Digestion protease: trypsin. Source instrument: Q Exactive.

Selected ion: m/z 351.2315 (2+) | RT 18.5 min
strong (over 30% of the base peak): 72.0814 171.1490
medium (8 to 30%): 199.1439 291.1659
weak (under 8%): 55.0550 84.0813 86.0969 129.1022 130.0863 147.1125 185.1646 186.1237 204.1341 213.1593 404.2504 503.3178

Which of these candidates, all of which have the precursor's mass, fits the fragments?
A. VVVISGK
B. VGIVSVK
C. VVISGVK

A, which is VVVISGK.

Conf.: 0.99
Annotated peaks: 72.08 imm. V; 84.08 imm. K-NH3; 86.10 imm. L/I; 129.10 y1-H2O; 130.09 y1-NH3; 147.11 y1; 171.15 a2; 185.16 int. VI-CO; 186.12 y2-H2O; 199.14 b2; 204.13 y2; 213.16 int. VI; 291.17 y3; 404.25 y4; 503.32 y5